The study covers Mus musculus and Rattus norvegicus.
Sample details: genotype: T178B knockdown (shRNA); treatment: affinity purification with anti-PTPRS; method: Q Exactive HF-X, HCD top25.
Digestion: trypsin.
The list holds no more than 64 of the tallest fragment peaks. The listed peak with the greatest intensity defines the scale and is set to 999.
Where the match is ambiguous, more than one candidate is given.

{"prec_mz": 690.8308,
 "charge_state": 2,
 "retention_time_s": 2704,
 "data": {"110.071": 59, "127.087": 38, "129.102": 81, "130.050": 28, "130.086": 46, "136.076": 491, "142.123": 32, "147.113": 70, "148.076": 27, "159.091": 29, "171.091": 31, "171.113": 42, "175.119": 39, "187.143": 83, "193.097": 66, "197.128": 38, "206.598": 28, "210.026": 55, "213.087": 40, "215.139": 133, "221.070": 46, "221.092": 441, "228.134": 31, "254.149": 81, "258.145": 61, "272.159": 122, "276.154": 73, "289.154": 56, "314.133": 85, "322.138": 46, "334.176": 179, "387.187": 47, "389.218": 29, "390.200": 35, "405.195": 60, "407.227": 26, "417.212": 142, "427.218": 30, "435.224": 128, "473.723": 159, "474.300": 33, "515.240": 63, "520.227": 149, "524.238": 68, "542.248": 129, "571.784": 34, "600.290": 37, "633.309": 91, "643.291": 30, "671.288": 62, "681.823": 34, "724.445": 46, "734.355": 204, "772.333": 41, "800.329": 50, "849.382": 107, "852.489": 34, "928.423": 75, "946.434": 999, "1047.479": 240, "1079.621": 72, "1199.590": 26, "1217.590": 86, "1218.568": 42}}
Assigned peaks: 946.434 [y8], 136.076 [imm(Y)], 221.092 [b2], 1047.479 [y9], 734.355 [y6], 334.176 [b3], 473.723 [y8++], 520.227 [y4], 417.212 [b4-H2O], 215.139 [int(LT)], 542.248 [int(PDTLD)], 435.224 [b4], 272.159 [int(GLT)], 849.382 [y7], 633.309 [y5], 1217.590 [y11], 314.133 [int(TPD)], 187.143 [int(LT-CO)], 254.149 [int(GLT-H2O)], 129.102 [y1-H2O], 928.423 [y8-H2O], 276.154 [y2], 147.113 [y1], 524.238 [y9++], 193.097 [a2], 515.240 [y9-H2O++], 671.288 [int(PDTLDE)], 258.145 [y2-H2O], 405.195 [y3], 387.187 [y3-H2O], 130.086 [y1-NH3], 171.113 [int(GL)], 213.087 [int(PD)], 197.128 [int(LT-H2O)], 600.290 [y11-H2O++], 681.823 [parent-H2O++], 571.784 [y10-H2O++], 427.218 [int(LTPD)], 1199.590 [y11-H2O], 407.227 [a4]
Interpretation: YGLTPDTLDEEK
Certainty: 0.99
Elemental formula: C60H93N13O24 | Calculated monoisotopic mass: 1379.6456 Da | Precursor error: +1.0 ppm | Intensity explained: 84% | Bonds covered: 11 of 11 | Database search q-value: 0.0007 | Precursor neutral mass: 1379.647 Da | Stretches of unproven order: none